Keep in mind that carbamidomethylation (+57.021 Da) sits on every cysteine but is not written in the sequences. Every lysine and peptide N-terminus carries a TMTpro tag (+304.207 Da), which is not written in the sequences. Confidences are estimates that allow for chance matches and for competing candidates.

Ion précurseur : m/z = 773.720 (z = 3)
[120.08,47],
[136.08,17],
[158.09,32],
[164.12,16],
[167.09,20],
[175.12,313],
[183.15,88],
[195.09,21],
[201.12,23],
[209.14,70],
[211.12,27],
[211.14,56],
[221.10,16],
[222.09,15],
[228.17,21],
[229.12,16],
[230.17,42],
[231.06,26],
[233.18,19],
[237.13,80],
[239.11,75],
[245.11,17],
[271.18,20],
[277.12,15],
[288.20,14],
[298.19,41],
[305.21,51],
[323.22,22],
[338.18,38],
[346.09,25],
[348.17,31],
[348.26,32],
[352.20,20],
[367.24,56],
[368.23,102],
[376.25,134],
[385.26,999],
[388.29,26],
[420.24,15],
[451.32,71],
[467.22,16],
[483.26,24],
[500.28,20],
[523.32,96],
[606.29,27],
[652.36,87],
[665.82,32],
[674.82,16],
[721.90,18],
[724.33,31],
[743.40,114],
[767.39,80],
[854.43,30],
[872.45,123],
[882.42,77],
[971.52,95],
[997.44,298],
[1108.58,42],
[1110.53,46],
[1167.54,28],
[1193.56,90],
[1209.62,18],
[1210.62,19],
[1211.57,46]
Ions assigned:
- y1, 175.12
- y2, 288.20
- y3, 385.26
- y4, 500.28
- y7, 743.40
- y8, 872.45
- y9, 971.52
- y10, 1108.58
- y11, 1209.62
- b1, 376.25
- b2, 523.32
- b3, 652.36
- b4, 767.39
- b5, 882.42
- b6, 997.44
- b7, 1110.53
- b8, 1211.57
- b9^2+, 674.82
- y1-NH3, 158.09
- y2-NH3, 271.18
- y3-H2O, 367.24
- y3-NH3, 368.23
- y4-NH3, 483.26
- y8-H2O, 854.43
- b8-H2O, 1193.56
- b9-H2O^2+, 665.82
- a1, 348.26
- internal PI-CO, 183.15
- internal DI-CO, 201.12
- internal HV-CO, 209.14
- internal TH-CO, 211.12
- internal PI, 211.14
- internal TH-H2O, 221.10
- internal DI, 229.12
- internal DD, 231.06
- internal HV, 237.13
- internal TH, 239.11
- internal FE, 277.12
- internal THV, 338.18
- internal DDD, 346.09
- internal ITH, 352.20
- internal DITH, 467.22
- imm(F), 120.08
- cleaved tag, 305.21
- y11 iso1, 1210.62
Proposed sequence: AFEDDDITHVEGSVDPIR
Confidence in the match: secure
Next best: none in contention
Theoretical neutral mass: 2318.1351 Da
Share of listed intensity explained: 88%
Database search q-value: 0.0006
From protein: Obg-like ATPase 1 (Ola1, A0JPJ7)
Organism: Rattus norvegicus
Measured neutral mass: 2318.138 Da

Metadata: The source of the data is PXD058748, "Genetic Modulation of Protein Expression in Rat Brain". The sample was prepared from Rattus norvegicus. Experimental condition: material: whole brain. Protease for the digest: trypsin. Peptides were fragmented with HCD and the spectra were recorded on Orbitrap Fusion.